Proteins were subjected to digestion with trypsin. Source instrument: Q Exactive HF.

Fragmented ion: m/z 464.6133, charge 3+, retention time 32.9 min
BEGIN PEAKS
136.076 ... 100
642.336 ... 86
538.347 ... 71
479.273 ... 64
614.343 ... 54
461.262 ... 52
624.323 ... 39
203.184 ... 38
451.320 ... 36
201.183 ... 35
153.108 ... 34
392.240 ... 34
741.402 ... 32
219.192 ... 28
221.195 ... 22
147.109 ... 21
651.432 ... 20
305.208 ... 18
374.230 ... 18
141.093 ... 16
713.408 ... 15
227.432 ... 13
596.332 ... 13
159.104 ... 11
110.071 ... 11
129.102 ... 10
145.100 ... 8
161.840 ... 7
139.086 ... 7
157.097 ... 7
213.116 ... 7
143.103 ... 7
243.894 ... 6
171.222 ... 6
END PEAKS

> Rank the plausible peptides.
(itraq8)-SSYVLSK(itraq8)
Match confidence: very strong
Runners-up: none

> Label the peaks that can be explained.
y1 +K(itraq8): 451.320
y2 +S: 538.347
y3 +L: 651.432
b1 +(itraq8)-S: 392.240
b2 +S: 479.273
b3 +Y: 642.336
b4 +V: 741.402
b2-H2O: 461.262
b3-H2O: 624.323
a3: 614.343
a4: 713.408
imm Y: 136.076

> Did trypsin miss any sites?
No site was missed.